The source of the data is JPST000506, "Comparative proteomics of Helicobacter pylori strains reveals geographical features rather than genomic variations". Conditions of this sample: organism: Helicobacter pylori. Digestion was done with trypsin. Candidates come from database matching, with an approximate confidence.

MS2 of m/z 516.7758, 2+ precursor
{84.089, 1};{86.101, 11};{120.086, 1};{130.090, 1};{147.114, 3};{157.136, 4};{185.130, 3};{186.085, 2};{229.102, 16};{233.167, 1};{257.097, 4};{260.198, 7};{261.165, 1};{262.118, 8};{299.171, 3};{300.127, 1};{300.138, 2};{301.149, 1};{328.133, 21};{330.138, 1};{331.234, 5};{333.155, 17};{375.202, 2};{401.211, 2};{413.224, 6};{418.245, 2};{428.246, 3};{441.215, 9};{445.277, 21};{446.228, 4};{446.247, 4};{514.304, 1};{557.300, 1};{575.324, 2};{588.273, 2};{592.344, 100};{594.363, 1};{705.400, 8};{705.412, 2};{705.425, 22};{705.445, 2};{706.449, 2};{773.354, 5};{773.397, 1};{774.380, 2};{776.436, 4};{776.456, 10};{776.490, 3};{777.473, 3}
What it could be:
  C(+39.99)LALFNALK, medium, 75%
Precursor neutral mass: 1031.537 Da
Peaks accounted for: {"147.114": "y1 +K", "260.198": "y2 +L", "331.234": "y3 +A", "445.277": "y4 +N", "592.344": "y5 +F", "705.425": "y6 +L", "776.456": "y7 +A", "257.097": "b2 +C(+39.99)L", "328.133": "b3 +A", "441.215": "b4 +L", "773.354": "b7 +FNA", "428.246": "y4-NH3", "575.324": "y5-NH3", "229.102": "a2", "300.138": "a3", "413.224": "a4", "185.130": "internal-LA", "262.118": "internal-FN", "299.171": "internal-NAL", "333.155": "internal-FNA", "375.202": "internal-LFN"}